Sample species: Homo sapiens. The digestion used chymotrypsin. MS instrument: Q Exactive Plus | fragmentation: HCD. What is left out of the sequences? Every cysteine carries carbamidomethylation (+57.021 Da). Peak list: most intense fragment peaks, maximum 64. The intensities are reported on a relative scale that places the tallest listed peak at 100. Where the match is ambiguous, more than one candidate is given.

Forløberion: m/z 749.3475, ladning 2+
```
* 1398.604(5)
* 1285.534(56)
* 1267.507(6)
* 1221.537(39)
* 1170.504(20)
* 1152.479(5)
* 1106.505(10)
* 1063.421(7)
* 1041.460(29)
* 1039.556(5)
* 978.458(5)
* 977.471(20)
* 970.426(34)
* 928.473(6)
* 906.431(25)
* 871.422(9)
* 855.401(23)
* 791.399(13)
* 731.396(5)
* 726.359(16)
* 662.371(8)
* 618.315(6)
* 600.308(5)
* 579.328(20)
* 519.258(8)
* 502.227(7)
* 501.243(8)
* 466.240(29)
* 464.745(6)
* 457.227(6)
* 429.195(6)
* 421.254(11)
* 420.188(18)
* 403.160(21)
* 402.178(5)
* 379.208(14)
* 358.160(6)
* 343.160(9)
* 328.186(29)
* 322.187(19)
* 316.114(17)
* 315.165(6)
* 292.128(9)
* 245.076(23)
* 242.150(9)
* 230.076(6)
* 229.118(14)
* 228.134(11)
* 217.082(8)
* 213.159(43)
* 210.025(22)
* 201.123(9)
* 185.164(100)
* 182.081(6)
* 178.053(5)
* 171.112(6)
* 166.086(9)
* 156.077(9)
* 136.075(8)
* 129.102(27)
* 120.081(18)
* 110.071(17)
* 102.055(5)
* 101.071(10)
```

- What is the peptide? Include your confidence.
  #1 VLDEADEM[+15.9949]LSRGF (confident, 99%)

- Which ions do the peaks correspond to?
    102.055 imm. E
  120.081 imm. F
  166.086 y1
  185.164 a2
  201.123 int(LS)
  213.159 b2
  217.082 int(DE-CO)
  229.118 int(LD)
  245.076 int(DE)
  316.114 int(DEA)
  328.186 b3
  358.160 int(LDE)
  379.208 y3
  429.195 int(LDEA)
  457.227 b4
  466.240 y4
  579.328 y5
  726.359 y6
  791.399 y7-CH4SO
  855.401 y7
  906.431 y8-CH4SO
  970.426 y8
  977.471 y9-CH4SO
  1041.460 y9
  1106.505 y10-CH4SO
  1170.504 y10
  1221.537 y11-CH4SO
  1285.534 y11

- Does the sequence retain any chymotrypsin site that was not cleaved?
  Missed after L2 and L9; count 2.

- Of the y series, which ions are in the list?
  y1, y3, y4, y5, y6, y7, y8, y9, y10 and y11.

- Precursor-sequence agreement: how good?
  The expected m/z is 749.3481, making the error -0.8 ppm.